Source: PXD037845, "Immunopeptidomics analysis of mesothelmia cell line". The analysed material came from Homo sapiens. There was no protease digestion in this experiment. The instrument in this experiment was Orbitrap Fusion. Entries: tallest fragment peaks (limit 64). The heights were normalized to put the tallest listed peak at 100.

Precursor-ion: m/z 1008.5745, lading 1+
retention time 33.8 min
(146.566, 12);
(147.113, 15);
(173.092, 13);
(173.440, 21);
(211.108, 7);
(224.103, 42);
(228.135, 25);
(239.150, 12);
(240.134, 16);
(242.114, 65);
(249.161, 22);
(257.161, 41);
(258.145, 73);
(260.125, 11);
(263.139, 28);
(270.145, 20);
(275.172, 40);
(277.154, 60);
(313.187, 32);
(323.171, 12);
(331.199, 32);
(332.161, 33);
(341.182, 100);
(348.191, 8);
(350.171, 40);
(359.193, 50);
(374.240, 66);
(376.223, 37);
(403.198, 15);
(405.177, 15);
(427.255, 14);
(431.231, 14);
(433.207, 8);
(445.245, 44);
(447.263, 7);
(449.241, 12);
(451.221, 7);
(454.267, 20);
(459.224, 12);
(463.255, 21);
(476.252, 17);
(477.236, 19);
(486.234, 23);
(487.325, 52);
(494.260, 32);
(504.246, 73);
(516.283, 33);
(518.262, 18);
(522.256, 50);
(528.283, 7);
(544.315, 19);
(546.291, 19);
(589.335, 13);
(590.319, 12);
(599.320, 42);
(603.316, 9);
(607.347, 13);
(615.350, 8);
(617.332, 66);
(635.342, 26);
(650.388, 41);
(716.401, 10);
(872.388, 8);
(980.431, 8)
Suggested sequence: ATSVYLVQK - secure
PTMs: none; Elemental formula: C46H77N11O14; Precursor mass error: +2.1 ppm; Backbone bonds with an ion: 7 of 8; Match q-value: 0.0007; Protein's organism: Homo sapiens; Observed mass: 1007.567 Da; Stretches of unproven order: A1-T2
Peaks accounted for:
341.182,b4-H2O
504.246,b5-H2O
617.332,b6-H2O
374.240,y3
487.325,y4
522.256,b5
359.193,b4
257.161,y2-H2O
650.388,y5
275.172,y2
350.171,int(SVY)
376.223,int(VYL)
332.161,int(SVY-H2O)
331.199,a4
494.260,a5
635.342,b6
463.255,int(SVYL)
147.113,y1
173.092,b2
607.347,a6
260.125,b3
716.401,b7-H2O
451.221,int(TSVY)